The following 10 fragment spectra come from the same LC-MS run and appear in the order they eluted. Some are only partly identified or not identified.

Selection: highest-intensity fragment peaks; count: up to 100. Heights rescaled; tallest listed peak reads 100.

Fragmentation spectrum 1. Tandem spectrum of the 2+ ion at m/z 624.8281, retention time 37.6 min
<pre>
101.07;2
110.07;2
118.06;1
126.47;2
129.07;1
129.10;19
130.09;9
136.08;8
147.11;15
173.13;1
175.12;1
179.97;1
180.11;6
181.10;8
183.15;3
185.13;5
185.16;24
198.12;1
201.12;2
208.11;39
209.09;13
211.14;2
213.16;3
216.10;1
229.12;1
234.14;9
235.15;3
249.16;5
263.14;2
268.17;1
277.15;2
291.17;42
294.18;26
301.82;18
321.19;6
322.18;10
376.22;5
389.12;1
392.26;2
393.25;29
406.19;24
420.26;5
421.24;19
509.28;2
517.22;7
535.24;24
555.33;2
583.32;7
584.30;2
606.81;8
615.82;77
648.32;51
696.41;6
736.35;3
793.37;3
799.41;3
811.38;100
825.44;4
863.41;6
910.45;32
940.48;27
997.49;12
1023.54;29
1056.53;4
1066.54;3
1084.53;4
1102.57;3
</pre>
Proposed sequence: QPIVYIEN[Deamidated]GSK - almost certain, 99%
Formula: C56H89N13O19 | Error: +1.5 ppm | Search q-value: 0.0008 | Source protein: TauD/TfdA-like domain-containing protein (SMACR_02737, A0A8S9A6P8) | Measured neutral mass: 1247.642 Da
Fragment ions:
a1: 101.07
y1-H2O: 129.10
y1-NH3: 130.09
imm. Y: 136.08
y1: 147.11
int PI-CO: 183.15
int IV-CO: 185.16
a2: 198.12
b2-H2O: 208.11
b2-NH3: 209.09
int PI: 211.14
int IV: 213.16
y2: 234.14
int VY-CO: 235.15
int YI-CO: 249.16
int VY: 263.14
int YI: 277.15
y3: 291.17
b3-H2O: 321.19
b3-NH3: 322.18
int IVY: 376.22
y4: 406.19
b4-H2O: 420.26
b4-NH3: 421.24
y5-H2O: 517.22
y5: 535.24
b5-H2O: 583.32
b5-NH3: 584.30
precursor-H2O(2+): 615.82
y6: 648.32
b6-H2O: 696.41
y7-H2O: 793.37
y7: 811.38
b7-H2O: 825.44
y8: 910.45
b8-H2O: 940.48
b9-H2O: 997.49
y9: 1023.54
b10-H2O: 1084.53
y10-H2O: 1102.57

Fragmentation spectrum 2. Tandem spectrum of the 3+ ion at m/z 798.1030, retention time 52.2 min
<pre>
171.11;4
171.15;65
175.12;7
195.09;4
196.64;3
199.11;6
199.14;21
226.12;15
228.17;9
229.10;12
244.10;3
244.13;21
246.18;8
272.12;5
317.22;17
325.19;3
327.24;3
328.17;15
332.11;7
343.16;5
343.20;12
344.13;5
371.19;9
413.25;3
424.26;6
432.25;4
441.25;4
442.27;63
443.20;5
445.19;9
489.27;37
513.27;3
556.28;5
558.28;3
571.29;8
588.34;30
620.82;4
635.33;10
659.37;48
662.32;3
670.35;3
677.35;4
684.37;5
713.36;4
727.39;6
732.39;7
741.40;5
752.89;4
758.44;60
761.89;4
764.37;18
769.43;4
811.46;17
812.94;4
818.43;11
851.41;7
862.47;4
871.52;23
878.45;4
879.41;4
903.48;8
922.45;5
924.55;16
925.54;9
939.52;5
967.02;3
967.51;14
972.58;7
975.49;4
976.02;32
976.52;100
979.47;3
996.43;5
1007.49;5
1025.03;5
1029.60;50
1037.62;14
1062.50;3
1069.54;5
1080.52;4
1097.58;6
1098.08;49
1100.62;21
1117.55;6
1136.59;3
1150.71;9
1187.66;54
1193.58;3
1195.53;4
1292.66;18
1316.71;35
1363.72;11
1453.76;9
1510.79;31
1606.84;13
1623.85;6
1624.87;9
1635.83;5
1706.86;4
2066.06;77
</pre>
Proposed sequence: no peptide assigned
Measured neutral mass: 2391.287 Da

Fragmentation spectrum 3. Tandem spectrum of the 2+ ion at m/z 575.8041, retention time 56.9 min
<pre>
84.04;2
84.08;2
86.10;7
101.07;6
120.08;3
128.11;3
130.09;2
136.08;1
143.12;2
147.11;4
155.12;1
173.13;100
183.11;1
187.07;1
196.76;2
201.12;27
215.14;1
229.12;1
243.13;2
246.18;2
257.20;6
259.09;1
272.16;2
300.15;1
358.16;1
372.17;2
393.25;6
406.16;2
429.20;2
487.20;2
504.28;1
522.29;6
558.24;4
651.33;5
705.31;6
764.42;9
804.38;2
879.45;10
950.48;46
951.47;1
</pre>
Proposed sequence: TVADLEEFVK - almost certain, 99%
Formula: C52H83N11O18 | Error: +1.6 ppm | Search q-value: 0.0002 | Source protein: Cystathionine beta-synthase (SMACR_05178, A0A8S8ZNP7) | Measured neutral mass: 1149.594 Da
Fragment ions:
imm. E-H2O: 84.04
imm. K-NH3: 84.08
imm. L/I: 86.10
imm. F: 120.08
y1-NH3: 130.09
y1: 147.11
a2: 173.13
b2-H2O: 183.11
int AD: 187.07
b2: 201.12
int LE-CO: 215.14
int DL: 229.12
int LE: 243.13
y2: 246.18
int EE: 259.09
b3: 272.16
int ADL: 300.15
int DLE: 358.16
int LEE: 372.17
y3: 393.25
int EEF: 406.16
int ADLE: 429.20
int DLEE: 487.20
y4-H2O: 504.28
y4: 522.29
y5: 651.33
y6: 764.42
y7: 879.45
y8: 950.48

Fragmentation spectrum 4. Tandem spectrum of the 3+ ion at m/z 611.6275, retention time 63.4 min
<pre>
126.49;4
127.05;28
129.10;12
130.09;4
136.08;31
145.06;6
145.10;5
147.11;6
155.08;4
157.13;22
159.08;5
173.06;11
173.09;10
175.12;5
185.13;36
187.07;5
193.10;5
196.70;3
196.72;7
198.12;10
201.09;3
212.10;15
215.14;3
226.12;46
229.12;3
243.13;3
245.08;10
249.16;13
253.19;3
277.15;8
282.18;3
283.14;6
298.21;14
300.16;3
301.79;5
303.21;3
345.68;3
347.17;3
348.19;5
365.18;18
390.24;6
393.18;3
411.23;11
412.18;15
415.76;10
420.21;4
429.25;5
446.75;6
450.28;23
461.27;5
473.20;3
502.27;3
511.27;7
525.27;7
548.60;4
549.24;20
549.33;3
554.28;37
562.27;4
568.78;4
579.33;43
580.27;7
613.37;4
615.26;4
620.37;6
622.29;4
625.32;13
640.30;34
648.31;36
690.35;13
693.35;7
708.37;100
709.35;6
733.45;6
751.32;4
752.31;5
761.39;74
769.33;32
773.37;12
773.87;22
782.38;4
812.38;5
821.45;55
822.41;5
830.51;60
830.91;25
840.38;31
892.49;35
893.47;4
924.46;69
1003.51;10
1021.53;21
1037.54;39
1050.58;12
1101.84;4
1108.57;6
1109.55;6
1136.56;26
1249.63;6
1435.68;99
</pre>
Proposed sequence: GDPQGELDEALEEFRK - almost certain, 99%
Formula: C78H121N21O30 | Error: +1.0 ppm | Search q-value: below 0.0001 | Source protein: Lysophospholipid acyltransferase (SMACR_05367, A0A8S8ZQA6) | Measured neutral mass: 1831.861 Da
Fragment ions:
y1-H2O: 129.10
y1-NH3: 130.09
a2: 145.06
y1: 147.11
b2: 173.06
int PQG: 283.14
int GEL: 300.16
y2: 303.21
y5-H2O(2+): 345.68
y6(2+): 411.23
int PQGE: 412.18
y7(2+): 446.75
y3: 450.28
y8-H2O(2+): 502.27
y8(2+): 511.27
int PQGEL: 525.27
y14(3+): 554.28
y9(2+): 568.78
y4: 579.33
y10(2+): 625.32
int PQGELD: 640.30
y5-H2O: 690.35
y5: 708.37
y12-H2O(2+): 709.35
y13-H2O(2+): 773.37
y13-NH3(2+): 773.87
y13(2+): 782.38
y6: 821.45
y14-NH3(2+): 822.41
y14(2+): 830.91
y7: 892.49
y8-H2O: 1003.51
y8: 1021.53
y9: 1136.56
y10: 1249.63
y12: 1435.68

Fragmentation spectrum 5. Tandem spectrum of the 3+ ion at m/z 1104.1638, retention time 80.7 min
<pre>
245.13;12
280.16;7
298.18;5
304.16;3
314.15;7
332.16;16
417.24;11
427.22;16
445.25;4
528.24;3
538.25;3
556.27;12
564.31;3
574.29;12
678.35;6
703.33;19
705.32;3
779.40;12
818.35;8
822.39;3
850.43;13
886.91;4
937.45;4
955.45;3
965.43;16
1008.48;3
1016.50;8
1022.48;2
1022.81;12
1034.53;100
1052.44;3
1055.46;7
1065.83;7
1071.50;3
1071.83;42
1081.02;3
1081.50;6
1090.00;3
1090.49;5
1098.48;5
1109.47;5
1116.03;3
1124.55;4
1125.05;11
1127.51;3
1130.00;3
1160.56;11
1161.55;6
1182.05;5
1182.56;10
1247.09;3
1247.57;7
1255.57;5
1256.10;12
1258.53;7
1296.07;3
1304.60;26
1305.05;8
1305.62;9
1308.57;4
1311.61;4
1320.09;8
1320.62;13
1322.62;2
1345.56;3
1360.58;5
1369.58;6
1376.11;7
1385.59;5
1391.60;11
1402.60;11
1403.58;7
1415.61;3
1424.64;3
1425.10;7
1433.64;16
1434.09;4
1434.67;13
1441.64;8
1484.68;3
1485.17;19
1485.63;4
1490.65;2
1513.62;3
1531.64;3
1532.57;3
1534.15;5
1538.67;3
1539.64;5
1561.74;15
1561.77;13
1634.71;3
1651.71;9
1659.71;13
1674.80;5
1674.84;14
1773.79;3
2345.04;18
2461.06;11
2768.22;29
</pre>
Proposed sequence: FPSLEEFDSGAQTEIKEGSGS[Phospho]PSATNFLER - highly likely, 95%
Formula: C140H213N36O55P | Error: -0.6 ppm | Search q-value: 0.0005 | Source protein: Clathrin light chain (SMACR_04471, A0A8S8ZYA3) | Measured neutral mass: 3309.470 Da
Fragment ions:
b2: 245.13
int PSL-H2O: 280.16
int PSL: 298.18
y2: 304.16
b3-H2O: 314.15
b3: 332.16
y3: 417.24
b4: 445.25
b5-H2O: 556.27
y4: 564.31
b5: 574.29
y5: 678.35
b6: 703.33
y6: 779.40
y7: 850.43
y16(2+): 886.91
b8: 965.43
y9-H2O: 1016.50
y9: 1034.53
b9: 1052.44
precursor-H3PO4(3+): 1071.50
y21-H3PO4(2+): 1081.02
b21-H3PO4(2+): 1090.00
b21-H3PO4(2+)+i: 1090.49
precursor-NH3(3+): 1098.48
b10: 1109.47
y22-H3PO4(2+): 1124.55
y21(2+): 1130.00
y11-H3PO4: 1160.56
b23-H3PO4(2+): 1182.05
y24-H3PO4(2+): 1255.57
y11: 1258.53
y24-NH3(2+): 1296.07
y24(2+): 1304.60
b12: 1308.57
y25-H3PO4(2+): 1320.09
y12: 1345.56
y25-NH3(2+): 1360.58
y13-NH3: 1385.59
b13-H2O: 1391.60
y13: 1402.60
y26-H2O(2+): 1424.64
y26-NH3(2+): 1425.10
y26(2+): 1433.64
y28-H3PO4(2+): 1484.68
y14-H2O: 1513.62
y14: 1531.64
b14: 1538.67
y15-H3PO4: 1561.77
b15-NH3: 1634.71
y15: 1659.71
y16-H3PO4: 1674.84
b23: 2461.06
y26-H3PO4: 2768.22

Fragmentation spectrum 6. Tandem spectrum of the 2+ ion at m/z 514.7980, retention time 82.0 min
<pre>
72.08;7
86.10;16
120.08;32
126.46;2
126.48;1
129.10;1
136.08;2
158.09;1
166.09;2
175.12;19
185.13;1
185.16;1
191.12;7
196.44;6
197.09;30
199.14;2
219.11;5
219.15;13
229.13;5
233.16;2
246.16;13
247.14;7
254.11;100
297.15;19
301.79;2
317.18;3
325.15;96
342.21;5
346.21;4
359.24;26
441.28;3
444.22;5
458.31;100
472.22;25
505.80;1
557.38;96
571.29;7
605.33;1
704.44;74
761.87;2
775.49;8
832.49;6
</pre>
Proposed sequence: VN[Ammonia-loss]GAFVVLAR - more likely than not, 75%; alternatively other - less likely, 25%
Measured neutral mass: 1027.581 Da
Fragment ions:
imm. V: 72.08
imm. L/I: 86.10
imm. F: 120.08
y1-NH3: 158.09
y1: 175.12
int LA: 185.13
int AF-CO: 191.12
b2: 197.09
int VV: 199.14
int AF: 219.11
int FV-CO: 219.15
y2-NH3: 229.13
y2: 246.16
int FV: 247.14
b3: 254.11
a4: 297.15
b4: 325.15
y3-NH3: 342.21
int FVV: 346.21
y3: 359.24
y4-NH3: 441.28
a5: 444.22
y4: 458.31
b5: 472.22
precursor-H2O(2+): 505.80
y5: 557.38
b6: 571.29
y6: 704.44
y8: 832.49

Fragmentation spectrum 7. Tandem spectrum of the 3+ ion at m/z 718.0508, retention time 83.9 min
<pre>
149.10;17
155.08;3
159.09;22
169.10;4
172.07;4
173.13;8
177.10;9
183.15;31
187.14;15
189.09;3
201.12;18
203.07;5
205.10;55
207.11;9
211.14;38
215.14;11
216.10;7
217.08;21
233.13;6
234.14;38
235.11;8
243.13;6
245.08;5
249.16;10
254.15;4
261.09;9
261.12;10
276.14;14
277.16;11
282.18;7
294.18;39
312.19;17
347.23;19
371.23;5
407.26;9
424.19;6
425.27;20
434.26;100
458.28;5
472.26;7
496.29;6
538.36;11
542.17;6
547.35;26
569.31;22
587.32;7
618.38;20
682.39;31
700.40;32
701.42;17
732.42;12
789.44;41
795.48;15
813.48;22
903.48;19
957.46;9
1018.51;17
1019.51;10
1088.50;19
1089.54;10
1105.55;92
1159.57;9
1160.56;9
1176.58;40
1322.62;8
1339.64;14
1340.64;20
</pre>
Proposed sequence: FGAPLTILYASDNGNAISLSK - almost certain, 99%
Formula: C97H154N24O31 | Error: +4.4 ppm | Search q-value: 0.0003 | Source protein: Sulfite reductase [NADPH] subunit beta (SMACR_07163, A0A8S8ZTY8) | Measured neutral mass: 2151.131 Da
Fragment ions:
int AP: 169.10
int NG: 172.07
int IS-CO: 173.13
a2: 177.10
int PL-CO: 183.15
int LT-CO: 187.14
int IS: 201.12
int SD: 203.07
b2: 205.10
int YA-CO: 207.11
int PL: 211.14
int LT: 215.14
y2: 234.14
int YA: 235.11
int LY-CO: 249.16
b3: 276.14
int LY: 277.16
int APL: 282.18
int PLT-H2O: 294.18
int PLT: 312.19
y3: 347.23
int PLTI: 425.27
y4: 434.26
int PLTIL: 538.36
y5: 547.35
b6-H2O: 569.31
b6: 587.32
y6: 618.38
b7-H2O: 682.39
b7: 700.40
y7: 732.42
y8: 789.44
b8-H2O: 795.48
b8: 813.48
y9: 903.48
y10: 1018.51
y11-NH3: 1088.50
y11: 1105.55
y12-NH3: 1159.57
y12-NH3+i: 1160.56
y12: 1176.58
y13-NH3: 1322.62
y13: 1339.64
y13+i: 1340.64

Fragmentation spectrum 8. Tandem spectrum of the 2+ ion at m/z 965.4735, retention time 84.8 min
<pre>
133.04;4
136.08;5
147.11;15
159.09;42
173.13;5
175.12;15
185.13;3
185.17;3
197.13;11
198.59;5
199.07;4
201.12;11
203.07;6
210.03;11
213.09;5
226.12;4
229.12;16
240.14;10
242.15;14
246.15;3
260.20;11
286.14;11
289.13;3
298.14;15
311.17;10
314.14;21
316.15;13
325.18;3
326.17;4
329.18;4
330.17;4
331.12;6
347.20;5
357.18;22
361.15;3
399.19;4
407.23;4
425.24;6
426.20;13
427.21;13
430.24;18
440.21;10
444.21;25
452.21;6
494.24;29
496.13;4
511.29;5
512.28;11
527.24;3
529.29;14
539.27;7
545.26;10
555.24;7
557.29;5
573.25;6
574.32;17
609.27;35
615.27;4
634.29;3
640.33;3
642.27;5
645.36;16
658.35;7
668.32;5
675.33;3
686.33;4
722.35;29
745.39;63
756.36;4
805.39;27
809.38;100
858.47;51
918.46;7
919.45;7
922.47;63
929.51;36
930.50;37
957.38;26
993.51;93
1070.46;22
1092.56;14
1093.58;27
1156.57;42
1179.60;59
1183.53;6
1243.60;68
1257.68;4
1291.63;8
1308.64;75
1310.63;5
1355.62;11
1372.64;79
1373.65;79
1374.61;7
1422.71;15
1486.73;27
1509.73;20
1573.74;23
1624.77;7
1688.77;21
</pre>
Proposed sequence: GALDSIESYALSIDM[Oxidation]TAR at M+1 - almost certain, 99%
Formula: C81H133N21O31S | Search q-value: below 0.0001 | Source protein: Fumarylacetoacetase-like C-terminal domain-containing protein (SMACR_02997, A0A8S8ZZJ4) | Measured neutral mass: 1928.932 Da (M+1 peak)
Fragment ions:
imm. Y: 136.08
y1: 175.12
b3: 242.15
y2: 246.15
int LDS-H2O: 298.14
int LDS: 316.15
y3: 347.20
b4: 357.18
b5-H2O: 426.20
y4-CH4SO: 430.24
b5: 444.21
y4: 494.24
a6: 529.29
y5-CH4SO: 545.26
b6: 557.29
y5: 609.27
b7-H2O: 668.32
b7: 686.33
y6: 722.35
y7-CH4SO: 745.39
y7: 809.38
y8-CH4SO: 858.47
y8: 922.47
y9-CH4SO: 929.51
y9: 993.51
y10: 1156.57
y11-CH4SO: 1179.60
y11: 1243.60
y12-CH4SO: 1308.64
y12-NH3: 1355.62
y12: 1372.64
y12+i: 1373.65

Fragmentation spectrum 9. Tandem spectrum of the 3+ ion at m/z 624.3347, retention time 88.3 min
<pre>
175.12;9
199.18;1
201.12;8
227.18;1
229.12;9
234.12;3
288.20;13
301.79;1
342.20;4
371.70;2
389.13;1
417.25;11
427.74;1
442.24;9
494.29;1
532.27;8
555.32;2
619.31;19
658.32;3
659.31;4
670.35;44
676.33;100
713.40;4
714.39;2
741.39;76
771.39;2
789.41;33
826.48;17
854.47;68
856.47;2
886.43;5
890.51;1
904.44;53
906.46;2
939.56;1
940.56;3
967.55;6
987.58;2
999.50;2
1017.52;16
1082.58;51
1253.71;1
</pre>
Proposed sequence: RGIDLDALLDLGSDELR - almost certain, 99%
Formula: C79H135N23O29 | Error: +1.4 ppm | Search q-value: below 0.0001 | Source protein: 40S ribosomal protein S15 (SMACR_00248, A0A8S9A7A4) | Measured neutral mass: 1869.982 Da
Fragment ions:
y1: 175.12
int LL-CO: 199.18
int ID-CO: 201.12
int LL: 227.18
int ID: 229.12
y2: 288.20
int IDL: 342.20
int GSDE: 389.13
y3: 417.25
b8(2+): 427.74
b4: 442.24
y4: 532.27
b5: 555.32
y5: 619.31
y6-H2O: 658.32
y6-NH3: 659.31
b6: 670.35
y6: 676.33
b7: 741.39
y7: 789.41
a8: 826.48
b8: 854.47
y8-H2O: 886.43
y8: 904.44
a9: 939.56
b9: 967.55
y9-H2O: 999.50
y9: 1017.52
b10: 1082.58

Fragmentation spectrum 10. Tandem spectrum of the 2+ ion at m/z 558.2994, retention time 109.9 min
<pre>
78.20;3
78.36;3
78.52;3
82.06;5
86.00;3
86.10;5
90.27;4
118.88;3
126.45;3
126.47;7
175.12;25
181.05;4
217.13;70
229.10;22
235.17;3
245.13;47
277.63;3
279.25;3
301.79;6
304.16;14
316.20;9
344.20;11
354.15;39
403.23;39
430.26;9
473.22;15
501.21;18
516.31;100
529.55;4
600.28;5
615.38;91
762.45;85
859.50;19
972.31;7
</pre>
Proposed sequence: C[Pyro-carbamidomethyl]LPFVLVER - more likely than not, 75%; alternatively other - less likely, 25%
Measured neutral mass: 1114.584 Da
Fragment ions:
imm. L/I: 86.10
y1: 175.12
int PF-CO: 217.13
a2: 229.10
int PF: 245.13
y2: 304.16
int PFV: 344.20
b3: 354.15
y3: 403.23
y7(2+): 430.26
a4: 473.22
b4: 501.21
y4: 516.31
b5: 600.28
y5: 615.38
y6: 762.45
y7: 859.50

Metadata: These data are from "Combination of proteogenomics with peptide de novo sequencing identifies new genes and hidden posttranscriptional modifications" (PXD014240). Origin (species): Sordaria macrospora. Experimental condition: strain: R19027 (wild type); genotype: wild type; genome: PRJNA391581; material: mycelium; time: 7 days; medium: BMM liquid medium; method: trypsin digestion, pH 8. The digest was prepared with trypsin.